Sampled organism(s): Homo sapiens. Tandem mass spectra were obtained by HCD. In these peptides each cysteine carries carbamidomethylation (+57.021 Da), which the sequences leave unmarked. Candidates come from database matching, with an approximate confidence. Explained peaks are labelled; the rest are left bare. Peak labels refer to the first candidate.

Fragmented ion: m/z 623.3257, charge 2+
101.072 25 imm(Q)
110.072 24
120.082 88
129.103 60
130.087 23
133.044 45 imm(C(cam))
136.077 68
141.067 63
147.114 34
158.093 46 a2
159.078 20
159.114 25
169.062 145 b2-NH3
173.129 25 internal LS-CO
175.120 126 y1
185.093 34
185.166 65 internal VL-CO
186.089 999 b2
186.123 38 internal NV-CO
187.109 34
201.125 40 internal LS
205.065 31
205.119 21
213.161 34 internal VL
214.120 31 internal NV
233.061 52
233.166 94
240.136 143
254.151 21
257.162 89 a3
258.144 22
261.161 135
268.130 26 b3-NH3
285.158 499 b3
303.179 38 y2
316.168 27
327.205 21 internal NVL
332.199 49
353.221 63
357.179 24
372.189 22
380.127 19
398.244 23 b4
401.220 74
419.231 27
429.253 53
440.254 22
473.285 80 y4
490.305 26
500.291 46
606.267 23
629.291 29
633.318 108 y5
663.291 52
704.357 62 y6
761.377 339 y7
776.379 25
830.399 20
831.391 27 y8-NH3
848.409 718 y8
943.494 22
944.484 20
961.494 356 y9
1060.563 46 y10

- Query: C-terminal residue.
  It is arginine (R).

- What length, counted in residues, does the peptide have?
  It contains 12 residues.

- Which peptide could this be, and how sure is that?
  1. ANVLSGACGLQR - very high, 99%

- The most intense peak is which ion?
  The peak at m/z 186.089 comes from b2, that is, the first 2 residues (AN), charge 1+.